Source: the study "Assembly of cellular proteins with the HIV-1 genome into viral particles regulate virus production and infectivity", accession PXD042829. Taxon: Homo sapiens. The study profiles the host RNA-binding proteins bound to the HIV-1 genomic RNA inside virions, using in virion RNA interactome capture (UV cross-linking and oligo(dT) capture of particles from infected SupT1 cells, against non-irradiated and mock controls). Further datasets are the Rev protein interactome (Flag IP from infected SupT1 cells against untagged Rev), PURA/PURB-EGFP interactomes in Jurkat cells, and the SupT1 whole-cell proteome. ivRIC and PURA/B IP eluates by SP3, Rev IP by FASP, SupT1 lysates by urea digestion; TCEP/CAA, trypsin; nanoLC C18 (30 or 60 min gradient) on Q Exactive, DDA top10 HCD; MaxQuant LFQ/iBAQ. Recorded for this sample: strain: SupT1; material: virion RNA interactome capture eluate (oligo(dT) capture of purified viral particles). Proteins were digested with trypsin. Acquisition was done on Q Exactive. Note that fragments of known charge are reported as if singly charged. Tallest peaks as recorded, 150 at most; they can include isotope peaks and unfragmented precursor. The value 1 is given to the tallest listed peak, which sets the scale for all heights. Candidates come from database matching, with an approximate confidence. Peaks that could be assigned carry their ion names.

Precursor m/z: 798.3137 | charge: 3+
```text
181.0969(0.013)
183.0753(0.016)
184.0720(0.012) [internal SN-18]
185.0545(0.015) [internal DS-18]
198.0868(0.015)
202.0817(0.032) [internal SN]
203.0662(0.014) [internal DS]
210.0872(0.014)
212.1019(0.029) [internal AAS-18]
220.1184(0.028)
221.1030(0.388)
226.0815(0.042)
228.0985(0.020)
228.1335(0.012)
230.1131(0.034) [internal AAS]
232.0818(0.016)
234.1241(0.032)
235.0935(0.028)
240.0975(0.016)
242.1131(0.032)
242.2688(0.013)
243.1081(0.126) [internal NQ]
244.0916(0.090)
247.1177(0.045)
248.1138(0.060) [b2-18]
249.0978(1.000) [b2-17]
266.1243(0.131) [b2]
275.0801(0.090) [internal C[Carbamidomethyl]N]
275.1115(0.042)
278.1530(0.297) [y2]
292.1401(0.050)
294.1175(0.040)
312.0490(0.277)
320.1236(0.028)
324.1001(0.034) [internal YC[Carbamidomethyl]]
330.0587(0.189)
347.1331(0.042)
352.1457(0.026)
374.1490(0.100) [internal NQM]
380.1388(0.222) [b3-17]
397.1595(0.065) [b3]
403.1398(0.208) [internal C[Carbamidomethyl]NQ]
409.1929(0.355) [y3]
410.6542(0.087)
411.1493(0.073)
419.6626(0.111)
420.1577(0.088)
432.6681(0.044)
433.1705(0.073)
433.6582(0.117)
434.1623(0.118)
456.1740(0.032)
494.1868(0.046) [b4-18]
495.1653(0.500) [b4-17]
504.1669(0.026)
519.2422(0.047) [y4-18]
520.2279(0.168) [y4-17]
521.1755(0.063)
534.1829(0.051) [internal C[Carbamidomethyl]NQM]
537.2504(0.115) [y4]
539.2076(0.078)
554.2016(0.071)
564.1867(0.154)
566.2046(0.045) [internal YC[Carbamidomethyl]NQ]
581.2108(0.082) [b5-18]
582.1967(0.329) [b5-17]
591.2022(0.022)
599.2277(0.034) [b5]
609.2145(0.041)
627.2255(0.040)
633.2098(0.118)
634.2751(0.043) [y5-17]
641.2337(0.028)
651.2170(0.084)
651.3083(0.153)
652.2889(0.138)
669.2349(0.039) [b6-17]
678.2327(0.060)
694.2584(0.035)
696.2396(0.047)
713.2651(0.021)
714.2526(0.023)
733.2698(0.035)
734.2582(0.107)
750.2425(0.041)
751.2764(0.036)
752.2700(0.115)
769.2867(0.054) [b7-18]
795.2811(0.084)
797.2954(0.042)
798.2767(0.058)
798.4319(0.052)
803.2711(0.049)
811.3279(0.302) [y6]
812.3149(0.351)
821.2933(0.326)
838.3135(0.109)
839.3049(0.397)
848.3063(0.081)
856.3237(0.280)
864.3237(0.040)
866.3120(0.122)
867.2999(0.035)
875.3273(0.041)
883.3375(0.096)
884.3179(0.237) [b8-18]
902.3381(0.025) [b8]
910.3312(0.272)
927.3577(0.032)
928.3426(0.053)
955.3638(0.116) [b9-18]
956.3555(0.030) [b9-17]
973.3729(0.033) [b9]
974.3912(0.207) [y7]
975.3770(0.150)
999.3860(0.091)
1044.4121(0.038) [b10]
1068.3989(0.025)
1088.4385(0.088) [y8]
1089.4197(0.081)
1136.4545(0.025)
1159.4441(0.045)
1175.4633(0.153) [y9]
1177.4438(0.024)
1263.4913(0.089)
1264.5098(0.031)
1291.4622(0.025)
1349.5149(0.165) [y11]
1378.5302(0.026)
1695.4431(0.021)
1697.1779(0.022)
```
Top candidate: QHMDSSTS[Formyl]AASSSNYC[Carbamidomethyl]NQMMK
Assignment confidence: doubtful, 35%
Runners-up: QHMDSS[Formyl]TSAASSSNYC[Carbamidomethyl]NQMMK, doubtful, 20%; QHMDSSTSAAS[Formyl]SSNYC[Carbamidomethyl]NQMMK, doubtful, 10%; QHMDSSTSAASS[Formyl]SNYC[Carbamidomethyl]NQMMK, doubtful, 10%
The peaks do not settle the modification site.
Measured neutral mass: 2391.919 Da